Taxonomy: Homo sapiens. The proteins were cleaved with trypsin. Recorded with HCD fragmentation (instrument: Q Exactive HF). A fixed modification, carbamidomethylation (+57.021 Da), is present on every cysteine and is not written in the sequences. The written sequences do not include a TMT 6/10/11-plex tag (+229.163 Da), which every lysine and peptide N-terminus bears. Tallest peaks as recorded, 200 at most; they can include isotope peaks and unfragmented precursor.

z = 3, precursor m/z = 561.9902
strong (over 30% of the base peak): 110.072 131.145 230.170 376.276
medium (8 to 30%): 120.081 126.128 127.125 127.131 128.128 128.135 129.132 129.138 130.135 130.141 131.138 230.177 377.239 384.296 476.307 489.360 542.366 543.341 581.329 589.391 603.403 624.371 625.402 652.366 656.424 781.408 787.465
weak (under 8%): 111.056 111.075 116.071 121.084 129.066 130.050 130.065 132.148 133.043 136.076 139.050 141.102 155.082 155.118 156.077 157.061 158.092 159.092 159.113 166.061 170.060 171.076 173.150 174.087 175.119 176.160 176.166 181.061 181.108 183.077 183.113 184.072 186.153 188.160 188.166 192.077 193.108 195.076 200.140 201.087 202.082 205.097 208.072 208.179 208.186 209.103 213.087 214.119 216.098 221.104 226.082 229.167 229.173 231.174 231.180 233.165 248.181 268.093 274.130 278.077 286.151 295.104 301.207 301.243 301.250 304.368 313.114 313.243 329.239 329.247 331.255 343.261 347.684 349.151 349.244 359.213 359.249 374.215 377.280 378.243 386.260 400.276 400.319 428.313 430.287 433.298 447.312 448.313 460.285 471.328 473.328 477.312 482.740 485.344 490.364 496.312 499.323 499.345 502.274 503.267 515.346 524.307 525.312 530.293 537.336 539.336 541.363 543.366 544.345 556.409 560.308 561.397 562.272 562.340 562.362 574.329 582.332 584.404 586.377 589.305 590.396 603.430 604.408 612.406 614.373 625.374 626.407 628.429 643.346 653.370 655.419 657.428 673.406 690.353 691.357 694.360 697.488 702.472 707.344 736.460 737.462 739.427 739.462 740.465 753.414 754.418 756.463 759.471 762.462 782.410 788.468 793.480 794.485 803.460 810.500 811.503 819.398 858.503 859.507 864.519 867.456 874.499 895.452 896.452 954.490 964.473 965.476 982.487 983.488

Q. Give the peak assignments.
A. 131.15 -> reporter ion | 230.17 -> tag ion | 376.28 -> y1 | 126.13 -> reporter ion | 120.08 -> imm. F | 581.33 -> b3 | 603.40 -> y3 | 652.37 -> b4 | 130.14 -> reporter ion | 129.13 -> reporter ion | 781.41 -> b5 | 129.14 -> reporter ion | 127.13 -> reporter ion | 128.14 -> reporter ion | 127.13 -> reporter ion | 131.14 -> reporter ion | 128.13 -> reporter ion | 130.14 -> reporter ion | 489.36 -> y2 | 377.24 -> b1 | 624.37 -> a4 | 895.45 -> b6 | 524.31 -> b2 | 964.47 -> b7-H2O | 586.38 -> y3-NH3 | 753.41 -> a5 | 349.24 -> a1 | 782.41 -> b5 isotope | 582.33 -> b3 isotope | 653.37 -> b4 isotope | 604.41 -> y3 isotope | 377.28 -> y1 isotope | 121.08 -> imm. F isotope | 231.17 -> tag ion isotope | 965.48 -> b7-H2O isotope | 896.45 -> b6 isotope | 954.49 -> a7 | 982.49 -> b7 | 625.37 -> a4 isotope | 132.15 -> reporter ion isotope | 702.47 -> y4 | 490.36 -> y2 isotope | 359.25 -> y1-NH3 | 496.31 -> a2 | 867.46 -> a6 | 525.31 -> b2 isotope | 754.42 -> a5 isotope | 378.24 -> b1 isotope | 983.49 -> b7 isotope

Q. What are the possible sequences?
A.
- FFGAENSVNLK (secure)

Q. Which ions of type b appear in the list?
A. b1, b2, b3, b4, b5, b6 and b7.

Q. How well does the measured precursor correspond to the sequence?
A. The calculated m/z is 561.9872, so the error is +5.3 ppm.